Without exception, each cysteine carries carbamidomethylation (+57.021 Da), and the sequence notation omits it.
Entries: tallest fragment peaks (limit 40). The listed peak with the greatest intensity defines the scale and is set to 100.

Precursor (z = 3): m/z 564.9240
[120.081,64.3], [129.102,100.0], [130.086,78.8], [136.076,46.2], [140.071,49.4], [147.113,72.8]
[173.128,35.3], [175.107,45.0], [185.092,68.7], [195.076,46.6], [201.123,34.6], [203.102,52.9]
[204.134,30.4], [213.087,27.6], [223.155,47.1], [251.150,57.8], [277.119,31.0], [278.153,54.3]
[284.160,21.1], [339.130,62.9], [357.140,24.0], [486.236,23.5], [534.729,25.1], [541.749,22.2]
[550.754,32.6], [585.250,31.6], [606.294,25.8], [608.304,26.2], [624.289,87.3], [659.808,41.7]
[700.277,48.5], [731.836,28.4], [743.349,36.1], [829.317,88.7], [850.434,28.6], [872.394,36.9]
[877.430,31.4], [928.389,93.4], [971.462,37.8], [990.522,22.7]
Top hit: ETGSAFEVEHECLGK
P(correct): 0.99
Modifications: only the fixed ones
Theoretical neutral mass: 1691.7461 Da
Mass error: +2.4 ppm
Matched intensity: 45%
Species: Homo sapiens
Precursor neutral mass: 1691.750 Da
Residues whose order the peaks leave open: E1-T2, G3-S4, E11-L13
Peak identities: y1 147.11; y2 204.13; y5 606.29; y6 743.35; y7 872.39; y8 971.46; y8++ 486.24; y9++ 550.75; y10++ 624.29; y11++ 659.81; y13++ 731.84; y1-H2O 129.10; y1-NH3 130.09; y9-H2O++ 541.75; b2-H2O 213.09; b4-H2O 357.14; a2 203.10; Imm-F 120.08
Further peaks fit a co-eluting peptide: HLEEVLEMK (2+, m/z 564.29): b2 251.15; y2 278.15; b5 608.30; b7 850.43; y7 877.43; y8 990.52

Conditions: Sample organism: Homo sapiens. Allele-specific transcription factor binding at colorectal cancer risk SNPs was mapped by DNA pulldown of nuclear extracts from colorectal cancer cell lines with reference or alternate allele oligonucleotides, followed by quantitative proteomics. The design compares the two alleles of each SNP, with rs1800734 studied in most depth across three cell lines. Conditions of this sample: strain: LoVo. The proteins were cleaved with trypsin. Precursors were fragmented using HCD.